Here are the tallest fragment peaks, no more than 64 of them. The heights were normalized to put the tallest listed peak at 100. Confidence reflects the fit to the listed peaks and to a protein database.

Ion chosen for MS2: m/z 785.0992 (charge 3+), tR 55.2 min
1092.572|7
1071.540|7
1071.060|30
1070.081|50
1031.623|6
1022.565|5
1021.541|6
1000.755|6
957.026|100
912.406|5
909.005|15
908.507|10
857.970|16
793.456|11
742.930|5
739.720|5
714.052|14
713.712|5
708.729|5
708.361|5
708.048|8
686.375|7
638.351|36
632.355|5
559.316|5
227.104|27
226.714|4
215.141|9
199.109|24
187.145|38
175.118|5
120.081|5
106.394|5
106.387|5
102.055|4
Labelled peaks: 175.118 = y1, 686.375 = y12^2+, 742.930 = y13^2+, 793.456 = y14^2+, 857.970 = y15^2+, 908.507 = y16^2+, 957.026 = y17^2+, 1021.541 = y18^2+, 1070.081 = y19^2+, 215.141 = b2, 187.145 = a2, 199.109 = int PT, 227.104 = int PE, 102.055 = imm. E, 909.005 = y16^2+ 13C
Interpretation: TIPEPTETIELIVSLADEARR
Estimated probability: 90%
Modified residues: none
Cleavages seen: 9 of 20
Precursor neutral mass: 2352.276 Da
Stretches of unproven order: T1-I2, E10-R20

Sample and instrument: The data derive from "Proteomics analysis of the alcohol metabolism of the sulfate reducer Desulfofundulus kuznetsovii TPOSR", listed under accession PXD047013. The sample comes from Desulfofundulus sp. TPOSR. Recorded for this sample: strain: TPOSR (DSM 110707); genome: GCF_011393055.1; material: cells; treatment: lactate (20 mM) as electron donor; time: mid-exponential phase. The protease here was trypsin. Instrument used: Orbitrap Exploris 480. Fragmentation used: HCD.